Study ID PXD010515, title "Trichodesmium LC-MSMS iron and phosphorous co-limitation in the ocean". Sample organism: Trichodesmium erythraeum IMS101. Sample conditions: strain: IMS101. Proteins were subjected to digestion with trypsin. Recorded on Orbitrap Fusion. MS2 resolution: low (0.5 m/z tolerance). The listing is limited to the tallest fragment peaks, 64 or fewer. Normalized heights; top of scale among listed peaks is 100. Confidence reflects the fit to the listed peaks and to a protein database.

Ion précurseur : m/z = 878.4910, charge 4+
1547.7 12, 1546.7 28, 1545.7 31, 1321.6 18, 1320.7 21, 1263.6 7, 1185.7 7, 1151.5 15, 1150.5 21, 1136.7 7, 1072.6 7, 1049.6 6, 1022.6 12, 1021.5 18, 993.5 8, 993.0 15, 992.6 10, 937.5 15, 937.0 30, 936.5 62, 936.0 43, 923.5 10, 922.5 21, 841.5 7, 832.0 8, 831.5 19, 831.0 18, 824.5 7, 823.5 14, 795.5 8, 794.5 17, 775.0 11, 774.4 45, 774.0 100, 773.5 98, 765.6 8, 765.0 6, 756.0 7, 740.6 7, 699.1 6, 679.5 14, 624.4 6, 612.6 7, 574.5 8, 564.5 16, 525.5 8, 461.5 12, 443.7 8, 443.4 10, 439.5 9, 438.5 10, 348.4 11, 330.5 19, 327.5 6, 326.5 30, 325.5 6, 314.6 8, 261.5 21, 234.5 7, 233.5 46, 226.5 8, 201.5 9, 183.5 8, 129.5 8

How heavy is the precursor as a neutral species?
Multiplying (m/z − 1.00728) by 4 gives a neutral mass of 3509.935 Da.

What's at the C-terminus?
Residue: arginine (R).

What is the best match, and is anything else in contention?
FISLISSKPVIQTLLPLDPQGLEVKDDEIFR (99%)

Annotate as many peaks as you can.
564.5 y4, 679.5 y5, 794.5 y6, 922.5 y7, 1021.5 y8, 1150.5 y9, 1263.6 y10, 1320.7 y11, 1545.7 y13, 773.5 y13++, 831.0 y14++, 936.0 y16++, 624.4 y16+++, 992.6 y17++, 348.4 b3, 461.5 b4, 574.5 b5, 1072.6 b10, 1185.7 b11, 443.4 b4-H2O, 795.5 y6 M+1, 923.5 y7 M+1, 1022.6 y8 M+1, 1151.5 y9 M+1, 1321.6 y11 M+1, 1546.7 y13 M+1

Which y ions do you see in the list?
y4, y5, y6, y7, y8, y9, y10, y11, y13, y14, y16 and y17.

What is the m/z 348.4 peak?
The ion b3 accounts for m/z 348.4: the first 3 residues (FIS), charge 1+.

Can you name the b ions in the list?
b3, b4, b5, b10 and b11.